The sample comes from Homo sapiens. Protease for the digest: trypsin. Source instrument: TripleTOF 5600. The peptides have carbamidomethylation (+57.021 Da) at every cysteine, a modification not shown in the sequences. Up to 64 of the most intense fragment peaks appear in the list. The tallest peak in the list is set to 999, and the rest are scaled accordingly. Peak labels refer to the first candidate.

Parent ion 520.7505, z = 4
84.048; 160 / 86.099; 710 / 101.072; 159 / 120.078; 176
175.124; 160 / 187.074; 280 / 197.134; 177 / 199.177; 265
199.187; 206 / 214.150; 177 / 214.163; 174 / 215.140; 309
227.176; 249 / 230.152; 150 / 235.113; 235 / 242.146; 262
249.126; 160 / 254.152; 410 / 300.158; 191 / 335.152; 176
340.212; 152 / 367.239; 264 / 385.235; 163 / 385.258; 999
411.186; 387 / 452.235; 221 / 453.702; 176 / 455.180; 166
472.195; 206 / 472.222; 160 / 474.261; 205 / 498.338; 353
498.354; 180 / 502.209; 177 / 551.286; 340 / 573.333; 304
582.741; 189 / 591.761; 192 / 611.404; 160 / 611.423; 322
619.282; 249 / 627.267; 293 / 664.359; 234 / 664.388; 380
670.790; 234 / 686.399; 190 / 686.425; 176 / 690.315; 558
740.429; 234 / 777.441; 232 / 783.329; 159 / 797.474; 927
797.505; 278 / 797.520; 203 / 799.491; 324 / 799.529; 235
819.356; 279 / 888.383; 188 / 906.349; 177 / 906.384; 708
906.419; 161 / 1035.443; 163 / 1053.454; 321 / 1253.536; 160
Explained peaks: imm(L/I) = 86.099; imm(Q) = 101.072; imm(F) = 120.078; a2 = 199.177; b2 = 227.176; y2 = 335.152; b4-H2O = 367.239; y7++ = 453.702; y3-NH3 = 455.180; b5 = 498.338; y9-H2O++ = 582.741; y9++ = 591.761; y4 = 619.282; y10++ = 627.267; y11++ = 670.790; y5 = 690.315; b7 = 740.429; y13-NH3++ = 783.329; y6 = 819.356; y7-H2O = 888.383; y7 = 906.384; y8-H2O = 1035.443; y8 = 1053.454; y10 = 1253.536
Potential peptides:
  IIGTLQNSAEFSEAFHCR (prob. 0.99)
Modifications: only the fixed ones | Precursor mass error: -5.5 ppm | Intensity explained: 39% | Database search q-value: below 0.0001 | Organism: Homo sapiens | Stretches of unproven order: G3-L5, Q6-N7, F15-H16, C17-R18